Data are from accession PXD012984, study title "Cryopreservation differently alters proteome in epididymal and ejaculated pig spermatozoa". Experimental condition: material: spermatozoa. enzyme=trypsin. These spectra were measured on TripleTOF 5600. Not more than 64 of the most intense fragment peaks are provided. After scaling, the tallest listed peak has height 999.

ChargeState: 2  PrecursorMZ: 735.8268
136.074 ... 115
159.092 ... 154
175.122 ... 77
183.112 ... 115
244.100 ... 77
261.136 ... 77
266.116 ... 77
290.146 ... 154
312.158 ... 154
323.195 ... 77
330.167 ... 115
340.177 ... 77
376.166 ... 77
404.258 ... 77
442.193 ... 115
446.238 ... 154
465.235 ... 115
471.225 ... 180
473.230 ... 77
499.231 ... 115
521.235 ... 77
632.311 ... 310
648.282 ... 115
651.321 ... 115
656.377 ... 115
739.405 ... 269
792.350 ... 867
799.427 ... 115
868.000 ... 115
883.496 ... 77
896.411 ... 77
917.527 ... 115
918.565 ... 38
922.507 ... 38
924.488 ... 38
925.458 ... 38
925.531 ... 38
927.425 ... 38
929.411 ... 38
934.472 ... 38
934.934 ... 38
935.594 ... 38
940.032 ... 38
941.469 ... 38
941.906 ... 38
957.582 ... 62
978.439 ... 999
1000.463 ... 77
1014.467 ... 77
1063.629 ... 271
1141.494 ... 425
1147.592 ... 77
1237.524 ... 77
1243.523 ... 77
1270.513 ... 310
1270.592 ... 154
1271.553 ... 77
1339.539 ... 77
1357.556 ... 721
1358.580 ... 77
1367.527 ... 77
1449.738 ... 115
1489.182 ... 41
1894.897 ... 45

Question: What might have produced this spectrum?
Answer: ISEYWC[+57.0215]WGVDR (confidence 0.99)

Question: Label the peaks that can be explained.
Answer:
978.439,y7
792.350,y6
1357.556,y10
1141.494,y8
632.311,y5
1270.513,y9
159.092,imm. W
290.146,y2
312.158,b3-H2O
446.238,y4
136.074,imm. Y
183.112,b2-H2O
330.167,b3
175.122,y1
1339.539,y10-H2O

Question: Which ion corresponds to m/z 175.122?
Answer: At m/z 175.122 the ion is y1, which denotes the last residue (R), charge 1+.

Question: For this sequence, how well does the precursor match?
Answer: The theoretical m/z is 735.8272, which gives an error of -0.5 ppm.

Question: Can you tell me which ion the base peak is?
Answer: The peak at m/z 978.439 belongs to y7, i.e. the last 7 residues (WCWGVDR), charge 1+.